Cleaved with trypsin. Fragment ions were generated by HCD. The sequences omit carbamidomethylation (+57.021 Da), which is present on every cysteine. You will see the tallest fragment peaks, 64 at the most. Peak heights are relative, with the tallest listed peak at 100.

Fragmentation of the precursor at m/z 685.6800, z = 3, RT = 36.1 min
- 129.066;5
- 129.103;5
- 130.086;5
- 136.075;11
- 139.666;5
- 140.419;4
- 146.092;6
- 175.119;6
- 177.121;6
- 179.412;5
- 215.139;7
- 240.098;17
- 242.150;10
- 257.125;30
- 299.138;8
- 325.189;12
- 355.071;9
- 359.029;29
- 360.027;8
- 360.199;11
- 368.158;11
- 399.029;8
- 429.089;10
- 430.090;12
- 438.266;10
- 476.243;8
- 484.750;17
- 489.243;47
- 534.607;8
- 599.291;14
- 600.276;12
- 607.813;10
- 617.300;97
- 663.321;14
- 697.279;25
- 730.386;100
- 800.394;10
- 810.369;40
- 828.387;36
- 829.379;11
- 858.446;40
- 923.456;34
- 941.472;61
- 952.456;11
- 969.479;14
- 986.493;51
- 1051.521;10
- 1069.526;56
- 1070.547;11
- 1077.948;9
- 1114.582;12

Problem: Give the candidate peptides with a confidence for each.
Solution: EGNERELLQQQLQEANR (0.99)

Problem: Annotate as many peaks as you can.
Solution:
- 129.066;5 [?]
- 129.103;5 [?]
- 130.086;5 [?]
- 136.075;11 [?]
- 139.666;5 [?]
- 140.419;4 [?]
- 146.092;6 [?]
- 175.119;6 [y1]
- 177.121;6 [?]
- 179.412;5 [?]
- 215.139;7 [?]
- 240.098;17 [?]
- 242.150;10 [int LQ]
- 257.125;30 [int QQ]
- 299.138;8 [?]
- 325.189;12 [?]
- 355.071;9 [?]
- 359.029;29 [?]
- 360.027;8 [?]
- 360.199;11 [y3]
- 368.158;11 [?]
- 399.029;8 [?]
- 429.089;10 [?]
- 430.090;12 [?]
- 438.266;10 [?]
- 476.243;8 [?]
- 484.750;17 [y8-H2O(2+)]
- 489.243;47 [y4]
- 534.607;8 [?]
- 599.291;14 [b10(2+)]
- 600.276;12 [y5-NH3]
- 607.813;10 [?]
- 617.300;97 [y5]
- 663.321;14 [b11(2+)]
- 697.279;25 [b6-H2O]
- 730.386;100 [y6]
- 800.394;10 [a7]
- 810.369;40 [b7-H2O]
- 828.387;36 [b7]
- 829.379;11 [?]
- 858.446;40 [y7]
- 923.456;34 [b8-H2O]
- 941.472;61 [b8]
- 952.456;11 [?]
- 969.479;14 [y8-NH3]
- 986.493;51 [y8]
- 1051.521;10 [b9-H2O]
- 1069.526;56 [b9]
- 1070.547;11 [?]
- 1077.948;9 [?]
- 1114.582;12 [y9]

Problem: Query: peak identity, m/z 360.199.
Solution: The m/z 360.199 peak is y3, meaning the last 3 residues (ANR), charge 1+.

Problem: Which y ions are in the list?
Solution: y1, y3, y4, y5, y6, y7, y8 and y9.

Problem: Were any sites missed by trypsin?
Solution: The missed-cleavage count is 1, with no cut after R5.

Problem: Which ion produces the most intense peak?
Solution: That peak, m/z 730.386, is y6: the last 6 residues (LQEANR), charge 1+.